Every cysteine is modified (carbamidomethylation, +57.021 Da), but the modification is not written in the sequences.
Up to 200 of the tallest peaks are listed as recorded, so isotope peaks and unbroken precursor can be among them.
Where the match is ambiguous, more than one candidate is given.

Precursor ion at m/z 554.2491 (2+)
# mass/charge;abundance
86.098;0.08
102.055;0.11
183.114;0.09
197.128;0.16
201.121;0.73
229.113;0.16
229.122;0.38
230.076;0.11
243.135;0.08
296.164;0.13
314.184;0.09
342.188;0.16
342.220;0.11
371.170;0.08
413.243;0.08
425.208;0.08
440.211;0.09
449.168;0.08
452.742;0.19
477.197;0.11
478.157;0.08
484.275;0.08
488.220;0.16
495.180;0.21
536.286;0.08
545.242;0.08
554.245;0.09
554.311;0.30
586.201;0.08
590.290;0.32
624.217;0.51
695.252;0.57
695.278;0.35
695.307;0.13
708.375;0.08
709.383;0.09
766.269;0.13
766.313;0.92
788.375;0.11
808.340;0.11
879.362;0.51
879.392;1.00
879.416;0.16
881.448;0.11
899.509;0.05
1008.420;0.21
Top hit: VELAAECCR
Confidence in the match: secure, 99%
Mods: only the fixed ones
Monoisotopic mass: 1106.4849 Da
Backbone bonds with an ion: 5 of 8
Source protein: Rho guanine nucleotide exchange factor 1 (ARHGEF1, Q92888)
Taxon: Homo sapiens
Measured neutral mass: 1106.484 Da
Order not fixed by the main ion series: L3-A4, C7-R9
Peak labels: 86.098: immonium L/I, 102.055: immonium E, 201.121: a2+, 229.122: b2+, 243.135: int. EL, 413.243: b4+, 478.157: y3-NH3+, 484.275: b5+, 495.180: y3+, 545.242: precursor-H2O++, 554.245: precursor++, 624.217: y4+, 695.252: y5+, 879.392: y7+, 1008.420: y8+

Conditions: In terms of species, the sample is from Homo sapiens. Experimental condition: material: induced pluripotent stem cells; strain: 32R1-P32. Cleavage enzyme: trypsin. The instrument in this experiment was TripleTOF 5600.